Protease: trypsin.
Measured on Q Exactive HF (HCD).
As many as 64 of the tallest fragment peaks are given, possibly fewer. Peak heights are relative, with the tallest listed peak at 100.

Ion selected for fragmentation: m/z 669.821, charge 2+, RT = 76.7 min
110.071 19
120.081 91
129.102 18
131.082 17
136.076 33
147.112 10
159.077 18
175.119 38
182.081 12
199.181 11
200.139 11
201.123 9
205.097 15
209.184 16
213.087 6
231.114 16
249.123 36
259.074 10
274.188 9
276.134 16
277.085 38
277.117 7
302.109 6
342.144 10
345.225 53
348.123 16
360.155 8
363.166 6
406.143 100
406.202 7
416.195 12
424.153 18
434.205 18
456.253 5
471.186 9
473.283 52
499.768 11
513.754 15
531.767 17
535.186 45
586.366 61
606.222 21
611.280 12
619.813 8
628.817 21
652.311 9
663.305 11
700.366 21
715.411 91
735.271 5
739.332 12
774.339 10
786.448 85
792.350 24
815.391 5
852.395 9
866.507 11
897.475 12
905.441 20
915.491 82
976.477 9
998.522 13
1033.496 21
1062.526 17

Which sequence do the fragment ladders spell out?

At charge 2+, a precursor m/z of 669.821 gives a neutral mass of 1337.627 Da.

y-ion ladder, read starting at the C-terminus, from H2O plus a proton (19.018):
y1 175.119: +156.101 = R
y3 345.225: +170.106 = maybe A + V, or G + L/I; order not shown
y4 473.283: +128.058 = Q
y5 586.366: +113.083 = L/I
y6 715.411: +129.045 = E
y7 786.448: +71.037 = A
y8 915.491: +129.043 = E
y9 1062.526: +147.035 = M(+15.99)
Gap from the last y ion to MH+: 276.11 = maybe E + F; order not shown

For the b series, read from the N-terminus and start from a proton (1.007):
b2 277.117: +276.110 = maybe E + F; order not shown
b3 424.153: +147.036 = M(+15.99)

These steps get as far as <gap 276.110>M[+15.9949]EAELQ<gap 170.106>R, leaving the gaps open. I and L are not distinguished.

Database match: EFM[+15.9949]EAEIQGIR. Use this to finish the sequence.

276.110: EF, 276.111 by calculation
170.106: GI, 170.106 by calculation
Its calculated mass is 1337.629 Da, and the precursor gives 1337.627.

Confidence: 99%
Identified fragments: 120.081 = imm(F) | 175.119 = y1 | 249.123 = a2 | 259.074 = int M[+15.9949]E-18 | 277.085 = int M[+15.9949]E | 277.117 = b2 | 345.225 = y3 | 348.123 = int M[+15.9949]EA | 360.155 = b3-64 | 406.143 = b3-18 | 424.153 = b3 | 456.253 = y4-17 | 473.283 = y4 | 499.768 = y9-64(2+) | 531.767 = y9(2+) | 535.186 = b4-18 | 586.366 = y5 | 606.222 = b5-18 | 715.411 = y6 | 735.271 = b6-18 | 786.448 = y7 | 897.475 = y8-18 | 915.491 = y8 | 998.522 = y9-64 | 1062.526 = y9